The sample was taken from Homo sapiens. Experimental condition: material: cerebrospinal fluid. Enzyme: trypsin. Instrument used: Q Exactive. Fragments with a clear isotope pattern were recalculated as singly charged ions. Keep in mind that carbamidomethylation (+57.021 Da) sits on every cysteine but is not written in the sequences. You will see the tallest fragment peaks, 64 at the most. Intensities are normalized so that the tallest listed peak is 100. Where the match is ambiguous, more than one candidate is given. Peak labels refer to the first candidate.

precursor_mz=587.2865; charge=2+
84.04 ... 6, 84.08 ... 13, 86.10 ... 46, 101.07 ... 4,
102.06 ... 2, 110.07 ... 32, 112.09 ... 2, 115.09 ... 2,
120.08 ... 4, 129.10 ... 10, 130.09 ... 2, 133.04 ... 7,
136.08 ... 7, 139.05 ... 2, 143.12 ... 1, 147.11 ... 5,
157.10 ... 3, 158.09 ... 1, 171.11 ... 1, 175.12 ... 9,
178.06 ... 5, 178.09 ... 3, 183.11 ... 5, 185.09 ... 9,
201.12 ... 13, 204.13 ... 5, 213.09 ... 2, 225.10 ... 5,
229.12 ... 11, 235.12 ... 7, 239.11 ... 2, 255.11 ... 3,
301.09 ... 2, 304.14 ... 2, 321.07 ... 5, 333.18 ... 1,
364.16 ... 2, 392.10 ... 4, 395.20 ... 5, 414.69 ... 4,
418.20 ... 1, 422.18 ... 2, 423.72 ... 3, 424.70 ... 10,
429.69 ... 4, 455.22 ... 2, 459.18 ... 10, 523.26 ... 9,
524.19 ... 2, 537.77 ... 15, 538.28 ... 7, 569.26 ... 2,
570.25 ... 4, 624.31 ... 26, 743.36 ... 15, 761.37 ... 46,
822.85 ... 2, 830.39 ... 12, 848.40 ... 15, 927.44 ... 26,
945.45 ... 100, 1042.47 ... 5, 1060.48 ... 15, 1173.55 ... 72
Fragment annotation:
* 175.12 = y1+
* 395.20 = y3+
* 523.26 = y4+
* 624.31 = y5+
* 761.37 = y6+
* 848.40 = y7+
* 424.70 = y7++
* 945.45 = y8+
* 1060.48 = y9+
* 229.12 = b2+
* 158.09 = y1-NH3+
* 304.14 = y5-NH3++
* 743.36 = y6-H2O+
* 830.39 = y7-H2O+
* 927.44 = y8-H2O+
* 1042.47 = y9-H2O+
* 201.12 = a2+
* 157.10 = int. PS-CO
* 185.09 = int. PS
* 213.09 = int. DP
* 225.10 = int. SH
* 239.11 = int. HT
* 84.04 = Q-NH3 immonium
* 86.10 = L/I immonium
* 101.07 = Q immonium
* 110.07 = H immonium
* 112.09 = R-NH3 immonium
* 136.08 = Y immonium
Assignment: IDPSHTQGYR
Estimated confidence: confident
Elemental formula: C50H76N16O17
Calculated monoisotopic mass: 1172.5574 Da
Precursor mass error: +0.9 ppm
Matched intensity: 66%
Bond coverage: 8 of 9
Protein's organism: Homo sapiens
Precursor neutral mass: 1172.558 Da